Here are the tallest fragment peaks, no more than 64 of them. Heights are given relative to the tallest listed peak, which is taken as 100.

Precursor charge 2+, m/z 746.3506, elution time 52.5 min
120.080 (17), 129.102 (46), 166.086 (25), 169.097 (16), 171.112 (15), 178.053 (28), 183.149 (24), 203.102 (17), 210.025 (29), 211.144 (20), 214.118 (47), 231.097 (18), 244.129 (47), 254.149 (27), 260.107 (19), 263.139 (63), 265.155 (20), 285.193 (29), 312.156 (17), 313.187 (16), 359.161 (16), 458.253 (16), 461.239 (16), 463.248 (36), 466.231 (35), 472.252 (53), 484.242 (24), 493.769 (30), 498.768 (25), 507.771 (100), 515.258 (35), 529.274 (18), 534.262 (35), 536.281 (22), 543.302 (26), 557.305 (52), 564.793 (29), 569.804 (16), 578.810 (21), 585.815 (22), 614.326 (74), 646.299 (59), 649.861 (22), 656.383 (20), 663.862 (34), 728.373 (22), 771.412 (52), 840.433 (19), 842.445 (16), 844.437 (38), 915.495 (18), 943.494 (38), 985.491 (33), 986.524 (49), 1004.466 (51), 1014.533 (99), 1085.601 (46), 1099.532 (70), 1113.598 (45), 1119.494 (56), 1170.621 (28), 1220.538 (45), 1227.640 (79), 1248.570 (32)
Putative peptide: GTLTDC[+57.0215]VVMRDPQ [99%]
Calculated mass: 1490.6857 Da; Precursor error: +0.6 ppm; Source protein: Heterogeneous nuclear ribonucleoprotein A3 (HNRNPA3, P51991); Protein's organism: Homo sapiens; Neutral mass: 1490.687 Da; Termini: one end was not made by the enzyme; Order not shown by the fragments: G1-L3, P12-Q13
Ion assignments:
244.129	y2 +PQ
359.161	y3 +D
515.258	y4 +R
646.299	y5 +M
844.437	y7 +VV
1004.466	y8 +C[+57.0215]
1119.494	y9 +D
1220.538	y10 +T
1248.570	b11
254.149	b3-18

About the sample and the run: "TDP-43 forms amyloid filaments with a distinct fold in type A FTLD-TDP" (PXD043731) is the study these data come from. The biological material was derived from Homo sapiens. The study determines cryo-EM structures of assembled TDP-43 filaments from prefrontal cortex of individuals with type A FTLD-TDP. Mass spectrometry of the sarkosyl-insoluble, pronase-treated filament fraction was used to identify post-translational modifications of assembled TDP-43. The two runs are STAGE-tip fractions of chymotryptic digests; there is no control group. The peptides come from proteins digested with chymotrypsin. Fragmentation by HCD; spectra measured on Orbitrap Eclipse.